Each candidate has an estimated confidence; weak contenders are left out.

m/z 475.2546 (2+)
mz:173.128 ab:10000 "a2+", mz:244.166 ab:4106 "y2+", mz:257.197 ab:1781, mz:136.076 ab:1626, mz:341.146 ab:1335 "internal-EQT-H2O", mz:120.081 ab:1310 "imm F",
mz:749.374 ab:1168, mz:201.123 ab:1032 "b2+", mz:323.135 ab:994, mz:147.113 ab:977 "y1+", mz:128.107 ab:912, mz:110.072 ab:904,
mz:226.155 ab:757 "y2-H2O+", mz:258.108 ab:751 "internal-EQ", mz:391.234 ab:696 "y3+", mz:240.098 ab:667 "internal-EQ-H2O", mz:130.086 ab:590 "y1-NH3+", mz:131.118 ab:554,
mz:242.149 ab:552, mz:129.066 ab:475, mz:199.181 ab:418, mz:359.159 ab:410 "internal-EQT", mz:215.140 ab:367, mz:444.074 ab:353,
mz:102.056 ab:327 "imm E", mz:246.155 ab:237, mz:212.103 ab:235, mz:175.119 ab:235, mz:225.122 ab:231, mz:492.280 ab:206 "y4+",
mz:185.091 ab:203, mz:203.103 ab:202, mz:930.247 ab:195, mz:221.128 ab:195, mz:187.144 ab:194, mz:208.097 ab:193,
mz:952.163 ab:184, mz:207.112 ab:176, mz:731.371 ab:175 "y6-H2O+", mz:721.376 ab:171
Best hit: SIEQTFPK
Posterior probability: 0.99
Modified residues: none | Molecular formula: C43H68N10O14

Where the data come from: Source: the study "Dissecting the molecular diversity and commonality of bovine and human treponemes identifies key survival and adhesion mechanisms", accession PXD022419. Sample details: material: cell pellet. Enzymatic digestion was performed using trypsin. Run on Q Exactive.